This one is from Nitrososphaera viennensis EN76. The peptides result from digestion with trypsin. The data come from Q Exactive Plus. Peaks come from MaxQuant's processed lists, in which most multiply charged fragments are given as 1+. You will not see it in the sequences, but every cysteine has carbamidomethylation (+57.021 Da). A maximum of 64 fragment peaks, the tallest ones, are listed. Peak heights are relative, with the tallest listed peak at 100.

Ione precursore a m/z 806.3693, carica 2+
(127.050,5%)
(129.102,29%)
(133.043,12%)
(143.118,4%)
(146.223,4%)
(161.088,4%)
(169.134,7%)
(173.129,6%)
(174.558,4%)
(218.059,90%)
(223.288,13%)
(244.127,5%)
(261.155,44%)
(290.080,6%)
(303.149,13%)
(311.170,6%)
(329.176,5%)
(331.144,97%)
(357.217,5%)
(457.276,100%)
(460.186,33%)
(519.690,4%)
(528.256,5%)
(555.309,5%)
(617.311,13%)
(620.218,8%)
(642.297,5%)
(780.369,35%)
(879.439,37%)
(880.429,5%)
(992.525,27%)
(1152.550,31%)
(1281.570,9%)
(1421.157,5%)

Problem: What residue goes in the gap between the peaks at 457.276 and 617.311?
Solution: The residue mass of cysteine (C) with carbamidomethylation is 160.031, which matches the gap of 160.035.

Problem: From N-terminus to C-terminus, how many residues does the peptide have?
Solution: Residue count: 13.

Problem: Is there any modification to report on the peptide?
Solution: The answer is no.

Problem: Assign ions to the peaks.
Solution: 261.155 y2, 457.276 y4, 617.311 y5, 780.369 y6, 879.439 y7, 992.525 y8, 1152.550 y9, 218.059 b2, 331.144 b3, 460.186 b4, 620.218 b5, 129.102 y1-H2O, 244.127 y2-NH3, 133.043 a1, 303.149 a3, 290.080 int EC, 311.170 int PVN

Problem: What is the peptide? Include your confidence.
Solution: CGLECIVYCPVNK
How sure: almost certain, 99%

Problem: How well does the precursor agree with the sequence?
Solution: Theoretical m/z 806.3700; mass error -0.9 ppm.

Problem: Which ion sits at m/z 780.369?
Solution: m/z 780.369 is labelled y6, which refers to the last 6 residues (YCPVNK), charge 1+.

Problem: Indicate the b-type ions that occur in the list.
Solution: b2, b3, b4 and b5.